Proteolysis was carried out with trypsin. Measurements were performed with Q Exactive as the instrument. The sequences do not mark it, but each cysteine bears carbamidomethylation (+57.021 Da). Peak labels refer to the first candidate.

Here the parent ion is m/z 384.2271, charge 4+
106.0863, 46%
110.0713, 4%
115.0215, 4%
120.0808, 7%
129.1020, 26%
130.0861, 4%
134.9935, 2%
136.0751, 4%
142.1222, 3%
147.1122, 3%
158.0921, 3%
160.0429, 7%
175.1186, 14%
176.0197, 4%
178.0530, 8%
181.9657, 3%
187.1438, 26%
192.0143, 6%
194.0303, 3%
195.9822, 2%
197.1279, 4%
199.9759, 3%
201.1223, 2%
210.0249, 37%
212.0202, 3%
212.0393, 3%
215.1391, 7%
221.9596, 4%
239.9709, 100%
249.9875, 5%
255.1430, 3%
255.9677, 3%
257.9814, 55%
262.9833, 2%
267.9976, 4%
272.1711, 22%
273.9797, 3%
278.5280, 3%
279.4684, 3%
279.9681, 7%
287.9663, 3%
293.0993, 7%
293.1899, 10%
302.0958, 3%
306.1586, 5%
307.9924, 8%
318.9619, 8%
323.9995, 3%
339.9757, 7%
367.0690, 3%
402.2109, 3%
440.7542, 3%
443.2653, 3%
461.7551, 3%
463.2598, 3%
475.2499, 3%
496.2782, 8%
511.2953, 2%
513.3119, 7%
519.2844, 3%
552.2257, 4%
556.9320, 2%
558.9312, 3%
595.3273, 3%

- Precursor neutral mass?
  Take the m/z, subtract 1.00728, multiply what remains by 4, and you get 1532.879 Da.

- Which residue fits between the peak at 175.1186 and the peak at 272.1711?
  Observed 97.0525, residue mass 97.0528, matched to proline (P).

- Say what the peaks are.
  110.0713 immonium H
158.0921 y(1)-NH3
175.1186 y(1)
187.1438 a(2)
197.1279 b(2)-H2O
215.1391 b(2)
255.1430 y(2)-NH3
272.1711 y(2)
461.7551 b(8) 2+
496.2782 y(8) 2+
511.2953 b(9) 2+
513.3119 y(4)
595.3273 y(10)-NH3 2+

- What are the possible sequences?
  {"ITLSKHQNVQLPR": "99%"}

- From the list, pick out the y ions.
  y1, y2, y4 and y8.

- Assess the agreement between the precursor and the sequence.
  Taking 384.2270 as the calculated m/z, the error equals +0.4 ppm.

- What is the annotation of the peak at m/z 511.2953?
  Identity of m/z 511.2953: b(9) 2+ - the first 9 residues (ITLSKHQNV), charge 2+.

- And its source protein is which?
  Polypyrimidine tract-binding protein 1 (PTBP1, P26599, Homo sapiens), residues 432 to 444.